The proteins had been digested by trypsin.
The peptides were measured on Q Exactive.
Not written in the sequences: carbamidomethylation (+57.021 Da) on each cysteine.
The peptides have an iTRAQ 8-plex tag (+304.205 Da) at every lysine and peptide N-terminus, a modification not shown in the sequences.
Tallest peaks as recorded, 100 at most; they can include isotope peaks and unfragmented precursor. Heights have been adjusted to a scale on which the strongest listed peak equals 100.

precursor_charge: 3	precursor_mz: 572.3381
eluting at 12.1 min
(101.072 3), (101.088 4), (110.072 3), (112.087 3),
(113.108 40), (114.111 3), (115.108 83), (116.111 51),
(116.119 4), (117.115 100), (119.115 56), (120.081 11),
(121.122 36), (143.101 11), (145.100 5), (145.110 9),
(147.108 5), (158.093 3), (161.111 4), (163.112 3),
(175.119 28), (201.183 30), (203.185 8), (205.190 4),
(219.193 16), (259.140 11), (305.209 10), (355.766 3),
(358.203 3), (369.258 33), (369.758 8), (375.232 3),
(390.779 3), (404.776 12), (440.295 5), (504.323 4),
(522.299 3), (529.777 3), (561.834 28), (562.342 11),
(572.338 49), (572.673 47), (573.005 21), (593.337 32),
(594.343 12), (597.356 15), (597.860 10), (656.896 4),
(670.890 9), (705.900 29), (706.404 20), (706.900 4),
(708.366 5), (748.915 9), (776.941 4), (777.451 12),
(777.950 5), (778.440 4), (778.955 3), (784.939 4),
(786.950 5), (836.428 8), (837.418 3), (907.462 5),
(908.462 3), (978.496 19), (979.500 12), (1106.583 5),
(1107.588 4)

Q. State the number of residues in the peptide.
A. Peptide length = 10 residues.

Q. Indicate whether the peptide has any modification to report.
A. None.

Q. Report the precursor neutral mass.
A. Take the m/z, subtract 1.00728, multiply what remains by 3, and you get 1713.992 Da.

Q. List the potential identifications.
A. KAAQDAFVTR
Chance of being right: 99%

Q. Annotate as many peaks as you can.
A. 117.115 reporter; 115.108 reporter; 119.115 reporter; 116.111 reporter; 572.338 precursor^3; 572.673 precursor^3 13C; 113.108 reporter; 121.122 reporter; 369.258 b1^2; 593.337 y5; 561.834 b5^2; 175.119 y1; 573.005 precursor^3 13C2; 978.496 y9; 597.356 b6^2; 594.343 y5 13C; 979.500 y9 13C; 404.776 b2^2; 259.140 y2-NH3; 597.860 b6^2 13C; 305.209 tag ion; 670.890 b7^2; 836.428 y7; 369.758 b1^2 13C; 708.366 y6; 440.295 b3^2; 907.462 y8; 504.323 b4^2; 116.119 reporter; 522.299 y4; 908.462 y8 13C; 375.232 y3; 158.093 y1-NH3; 358.203 y3-NH3; 112.087 imm. R-NH3; 101.072 imm. Q; 114.111 reporter

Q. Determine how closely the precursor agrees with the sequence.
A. Using the theoretical m/z of 572.3402, one obtains an error of -3.6 ppm.